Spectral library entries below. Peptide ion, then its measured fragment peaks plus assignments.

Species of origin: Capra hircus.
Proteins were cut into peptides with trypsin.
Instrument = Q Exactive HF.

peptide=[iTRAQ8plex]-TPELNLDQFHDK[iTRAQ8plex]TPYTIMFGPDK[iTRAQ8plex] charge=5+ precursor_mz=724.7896
104.0528=0.420 "imm. M"
110.0713=0.177 "imm. H"
127.0866=0.304 "GP-CO internal"
139.0868=0.135
141.0910=0.155
143.1077=0.083
145.1004=0.144
147.1091=0.254
149.1167=0.133
153.1074=0.077
155.0816=0.180 "GP internal"
181.0969=0.080 "TP-H2O internal"
185.0919=0.098 "PD-CO internal"
199.1073=0.136 "TP internal"
201.1826=0.358
203.1835=0.273
205.1902=0.176
213.0869=0.136 "PD internal"
219.1928=0.323
221.1942=0.250
223.2009=0.168
227.1027=0.157 "PE internal"
233.1287=0.081
251.1212=0.120
270.1086=0.116 "GPD internal"
305.2084=0.260 "whole tag"
332.2006=1.000 "y3^2"
344.1605=0.149 "TPY-H2O internal"
360.7115=0.239 "y4^2"
362.1704=0.080 "TPY internal"
362.2295=0.208
388.2428=0.465
406.2560=0.758 "b1"
451.3142=0.767 "y1"
495.2185=0.087
513.2296=0.105
566.3413=0.741 "y2"
632.3520=0.329 "b3"
644.2700=0.174
663.3942=0.501 "y3"
683.0374=0.102 "b12^3"
702.0455=0.101
710.7159=0.166
716.7212=0.348 "b13^3"
720.4160=0.462 "y4"
743.3369=0.131
745.4370=0.143 "b4"
794.0951=0.130
803.4279=0.185 "b15^3"
807.9112=0.087
822.4395=0.151
825.1087=0.085
825.7576=0.091
827.7828=0.078
831.1095=0.516
837.1123=0.112 "b16^3"
859.4774=0.190 "b5"
867.4839=0.194 "y5"
871.9529=0.089
1006.5336=0.153
1043.5383=0.143
1044.5199=0.077
1087.5875=0.163 "b7"
1094.5544=0.101
Conf.: very high, 99%

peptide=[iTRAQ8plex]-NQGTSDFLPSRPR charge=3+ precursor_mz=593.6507
101.0712=0.135 "imm. Q"
110.0713=0.822
112.0870=0.166 "imm. R-NH3"
131.0900=0.443
132.0770=0.114
136.0758=0.174
139.0866=0.151
141.0923=0.323
145.1004=0.250
147.1089=0.343
153.1076=0.342
157.0968=0.102
158.0933=0.086 "y1-NH3"
159.0769=0.082 "GT internal"
159.1039=0.406
163.1122=0.215
165.1180=0.141
175.1192=0.332 "y1"
201.1817=0.421
203.1836=0.390
205.1909=0.202
219.1932=0.300
221.1943=0.225
233.1651=0.206
243.1098=0.116
246.1446=0.162
255.1453=0.141 "y2-NH3"
272.1714=0.326 "y2"
298.1696=0.167 "y5-NH3^2"
302.6687=0.129
305.2080=0.262
306.6821=0.600 "y5^2"
323.2188=0.245
324.1706=0.117
341.1939=0.173 "PSR internal"
363.2261=0.107 "y6^2"
418.2955=0.101
419.2481=0.535 "b1"
420.2370=0.086
436.7589=0.363 "y7^2"
451.3140=0.165
456.2581=0.305
498.2797=0.188 "y4-NH3"
515.3043=0.093 "y4"
519.3165=0.111 "a2"
547.3121=0.209 "b2"
552.3262=0.178
570.3351=0.258
578.3006=0.104
595.3311=1.000 "y5-NH3"
595.4440=0.092
604.3329=0.199 "b3"
612.3566=0.910 "y5"
616.8304=0.108 "y11^2"
708.4139=0.162 "y6-NH3"
716.4158=0.089
725.4424=0.100 "y6"
729.3582=0.090
737.8713=0.091
855.4935=0.141 "y7-NH3"
872.5091=0.195 "y7"
907.4378=0.619 "b6"
1054.4957=0.113 "b7"
1057.5437=0.106 "y9-NH3"
Conf.: very high, 99%

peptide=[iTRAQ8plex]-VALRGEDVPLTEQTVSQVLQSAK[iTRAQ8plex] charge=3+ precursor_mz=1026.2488
101.0708=0.243 "imm. Q"
110.0716=0.206
111.5215=0.151
138.0554=0.180
147.1095=0.284
171.2314=0.190
171.2476=0.293
171.2729=0.181
201.1832=0.375
203.1835=0.460
205.1914=0.456
216.0976=0.253 "SQ internal"
219.1922=0.403
221.1948=0.359
227.4158=0.611
315.1693=0.234
323.2195=0.244
404.2753=0.392 "b1"
451.3141=0.753 "y1"
523.2953=0.805 "b7^2"
572.8299=0.513 "b8^2"
573.3511=0.189
609.3819=0.565 "y3"
621.3598=0.517 "b9^2"
677.9098=0.415 "b10^2"
719.4243=0.318 "y4-H2O"
720.4155=0.211 "y4-NH3"
737.4374=0.336 "y4"
741.3801=0.177
770.9298=0.202
792.9449=0.349 "b12^2"
850.5234=0.446 "y5"
856.9782=0.473 "b13^2"
898.4951=0.634 "b14-H2O^2"
907.4941=0.254 "b14^2"
991.5457=0.239 "b16-H2O^2"
1045.5839=1.000 "b7"
1111.4432=0.209
1144.6381=0.407 "b8"
1164.6908=0.239 "y8"
1584.8981=0.317 "b12"
1990.9193=0.233
2886.1399=0.446
Conf.: very high, 99%

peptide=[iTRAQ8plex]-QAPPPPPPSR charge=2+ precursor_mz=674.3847
126.0556=0.149
145.0996=0.191
147.1094=0.205
170.8854=0.128
170.9989=0.192
171.0330=0.124
175.1183=0.208 "y1"
227.4135=0.216
232.1721=0.146
236.5770=0.139
301.1809=0.224
349.9197=0.172
433.2666=1.000 "b1"
476.3095=0.182 "a2"
504.3029=0.457 "b2"
553.3065=0.345 "y5"
633.3419=0.200 "y6-NH3"
650.3602=0.294 "y6"
747.4160=0.560 "y7"
844.4670=0.793 "y8"
915.5010=0.319 "y9"
1026.5393=0.226
1043.5675=0.578
1201.7103=0.172
Conf.: very high, 99%

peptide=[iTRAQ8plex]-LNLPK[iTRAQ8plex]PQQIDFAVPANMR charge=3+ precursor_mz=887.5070
101.0709=0.066 "imm. Q"
139.0868=0.097
141.0923=0.138
141.1042=0.082
143.1046=0.074
145.1006=0.305
147.1086=0.350
149.1161=0.116
159.1038=0.131
163.1114=0.117
165.1180=0.066
169.0971=0.095 "PA internal"
171.4671=0.074
175.1194=0.268 "y1"
201.1045=0.063
201.1813=0.450
203.1834=0.349
205.1902=0.122
219.1925=0.304
221.1945=0.154
223.2016=0.065
226.1199=0.281 "PQ internal"
227.4116=0.058
243.1441=0.095
283.1413=0.191 "PAN internal"
284.1794=0.101
304.2235=0.078
305.2067=0.255
334.1429=0.062
354.1778=0.222 "PQQ internal"
388.2827=0.084
390.2993=0.111 "a1"
403.1796=0.108 "y3-NH3"
414.1811=0.087 "PANM internal"
418.2931=0.549 "b1"
461.2992=0.434
467.2617=0.106 "PQQI internal"
491.2397=0.095 "y4"
530.3549=0.081 "PK[iTRAQ8plex] internal"
532.3359=1.000 "b2"
536.2859=0.066
571.2636=0.315 "y5-NH3"
582.2872=0.145 "PQQID internal"
587.8887=0.118 "b5^2"
588.2911=0.709 "y5"
617.4279=0.263 "a3"
645.4190=0.691 "b3"
687.3573=0.164 "y6"
741.4818=0.057
758.3922=0.127 "y7"
800.3983=0.055
870.5643=0.138
905.4641=0.687 "y8"
956.5931=0.111
1020.4871=0.310 "y9"
1030.4794=0.061
1133.5807=0.211 "y10"
1245.6149=0.056
1261.6388=0.180 "y11"
1262.6592=0.068
1372.6655=0.073 "y12-NH3"
1469.7699=0.080
1486.7448=0.553 "y13"
1712.8975=0.058
Conf.: very high, 99%